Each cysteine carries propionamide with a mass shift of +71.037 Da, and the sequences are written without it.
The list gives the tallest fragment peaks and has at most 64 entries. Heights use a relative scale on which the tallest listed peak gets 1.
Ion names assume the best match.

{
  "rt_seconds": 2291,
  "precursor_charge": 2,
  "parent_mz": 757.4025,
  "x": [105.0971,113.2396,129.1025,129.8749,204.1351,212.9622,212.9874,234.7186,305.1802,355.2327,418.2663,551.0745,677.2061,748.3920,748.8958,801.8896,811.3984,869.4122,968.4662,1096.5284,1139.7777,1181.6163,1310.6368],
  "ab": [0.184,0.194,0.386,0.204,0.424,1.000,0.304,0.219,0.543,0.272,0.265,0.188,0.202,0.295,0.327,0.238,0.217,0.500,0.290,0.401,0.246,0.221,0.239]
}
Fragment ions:
204.14: y2 +GK
305.18: y3 +T
418.27: y4 +L
869.41: b8
968.47: b9 +V
1096.53: b10 +Q
129.10: y1-H2O
748.39: precursor-H2O^2+
748.90: precursor-NH3^2+
Potential peptides:
#1 (+27.99)-RLQGEGAEVQLTGK: speculative
Observed mass: 1512.790 Da

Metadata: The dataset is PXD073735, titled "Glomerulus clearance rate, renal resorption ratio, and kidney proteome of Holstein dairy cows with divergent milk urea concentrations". Sample organism: Bos taurus. Sample conditions: strain: German Holstein; material: kidney cortex and medulla; medium: total mixed ration, 15% crude protein. The digestion used trypsin. Acquired on Q Exactive HF.